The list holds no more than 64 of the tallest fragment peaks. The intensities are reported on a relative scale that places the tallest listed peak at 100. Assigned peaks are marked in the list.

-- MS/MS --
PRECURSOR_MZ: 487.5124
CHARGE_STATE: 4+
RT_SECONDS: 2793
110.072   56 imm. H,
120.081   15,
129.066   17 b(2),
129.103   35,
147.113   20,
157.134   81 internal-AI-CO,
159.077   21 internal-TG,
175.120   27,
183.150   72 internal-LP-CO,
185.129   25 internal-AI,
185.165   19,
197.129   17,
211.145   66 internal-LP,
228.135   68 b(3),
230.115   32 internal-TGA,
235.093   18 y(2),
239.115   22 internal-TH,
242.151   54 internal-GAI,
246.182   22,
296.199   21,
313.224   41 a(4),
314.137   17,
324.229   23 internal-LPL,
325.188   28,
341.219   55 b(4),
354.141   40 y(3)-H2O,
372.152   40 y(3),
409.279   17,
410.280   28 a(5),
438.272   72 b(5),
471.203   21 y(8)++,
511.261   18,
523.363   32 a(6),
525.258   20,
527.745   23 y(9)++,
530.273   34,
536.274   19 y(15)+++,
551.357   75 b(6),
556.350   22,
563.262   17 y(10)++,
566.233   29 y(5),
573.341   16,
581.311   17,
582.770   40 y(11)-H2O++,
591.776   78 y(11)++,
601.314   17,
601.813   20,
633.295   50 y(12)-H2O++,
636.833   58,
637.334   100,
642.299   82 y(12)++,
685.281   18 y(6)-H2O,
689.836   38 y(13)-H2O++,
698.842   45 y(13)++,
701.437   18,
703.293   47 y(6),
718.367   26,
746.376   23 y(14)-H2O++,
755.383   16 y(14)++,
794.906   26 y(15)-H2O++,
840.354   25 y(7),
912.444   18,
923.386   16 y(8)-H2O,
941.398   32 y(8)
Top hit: AGVLPLLTGAITHHGHHTD
Certainty: 0.99
Alternatives: n/a
Molecular formula: C86H135N27O25; Calculated mass: 1946.0122 Da; Precursor mass error: +4.2 ppm; Cleavages seen: 15 of 18; From protein: Armadillo repeat-containing protein 6 (ARMC6, Q6NXE6); Organism: Homo sapiens; Measured neutral mass: 1946.020 Da

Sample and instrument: Material from Homo sapiens was analysed. Fragmentation: HCD.